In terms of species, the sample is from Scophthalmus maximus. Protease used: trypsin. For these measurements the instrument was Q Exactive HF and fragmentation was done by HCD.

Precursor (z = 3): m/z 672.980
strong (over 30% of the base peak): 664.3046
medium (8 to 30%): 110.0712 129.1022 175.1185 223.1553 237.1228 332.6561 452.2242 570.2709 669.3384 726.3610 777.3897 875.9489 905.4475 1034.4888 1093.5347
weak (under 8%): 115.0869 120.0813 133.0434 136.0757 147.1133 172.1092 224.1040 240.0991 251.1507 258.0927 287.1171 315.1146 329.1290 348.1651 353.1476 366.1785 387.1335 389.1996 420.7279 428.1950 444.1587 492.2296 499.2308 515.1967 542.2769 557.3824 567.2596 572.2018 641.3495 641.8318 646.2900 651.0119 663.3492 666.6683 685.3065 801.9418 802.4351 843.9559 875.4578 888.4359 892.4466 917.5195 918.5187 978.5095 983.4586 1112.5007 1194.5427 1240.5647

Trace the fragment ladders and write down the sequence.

With a charge of 3+, the precursor at m/z 672.980 amounts to 2015.918 Da as a neutral molecule.

From a start of water plus a proton (19.018), the y ions read from the C-terminal end:
y1 175.1185: +156.1007 = R
y3 452.2242: +277.1057 = a gap that fits N + Y (order open)
y4 567.2596: +115.0354 = D
y5 664.3046: +97.0450 = P
y6 777.3897: +113.0851 = L/I
y7 905.4475: +128.0578 = Q
y8 1034.4888: +129.0413 = E
The whole peptide (MH+) lies 982.44 above the last y ion, matching a gap, left open

Reading from the N-terminal end, the b series starts at a proton (1.007):
b2 258.0927: +257.0854 = a gap that fits C(+57.02) + P, or E + Q (order open)
b3 329.1290: +71.0363 = A
b4 428.1950: +99.0660 = V
b5 499.2308: +71.0358 = A
b6 570.2709: +71.0401 = A
b7 669.3384: +99.0675 = V
b8 726.3610: +57.0226 = G
b10 983.4586: +257.0976 = a gap that fits A + W, or C(+57.02) + P, or E + Q (order open)
b11 1112.5007: +129.0421 = E
b12 1240.5647: +128.0640 = Q

Sequence with mass gaps: <257.0854>AVAAVG<257.0976>EQLPD<277.1057>R. L stands for leucine or isoleucine, which have the same mass.

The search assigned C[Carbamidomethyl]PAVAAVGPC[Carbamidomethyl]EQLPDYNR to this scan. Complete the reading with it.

257.0854 Da is C[Carbamidomethyl]P, whose residues add up to 257.083.
257.0976 Da is PC[Carbamidomethyl], whose residues add up to 257.083.
277.1057 Da is YN, whose residues add up to 277.106.
Whole peptide: calculated 2015.919 Da, measured 2015.918.

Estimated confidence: 99%
Ion assignments: y(5) 664.3046, b(8) 726.3610, b(7) 669.3384, y(6) 777.3897, b(6) 570.2709, y(5)++ 332.6561, y(3) 452.2242, y(7) 905.4475, y(8) 1034.4888, y(1) 175.1185, b(4) 428.1950, b(5) 499.2308, y(10)++ 646.2900, b(3) 329.1290, internal-PC[Carbamidomethyl]E 387.1335, imm. Y 136.0757, internal-GPC[Carbamidomethyl]E 444.1587, b(10) 983.4586, y(4) 567.2596, b(2) 258.0927, b(11) 1112.5007, internal-GPC[Carbamidomethyl] 315.1146, y(9) 1194.5427, y(6)++ 389.1996, a(6) 542.2769, y(7)-NH3 888.4359, b(12) 1240.5647, a(1) 133.0434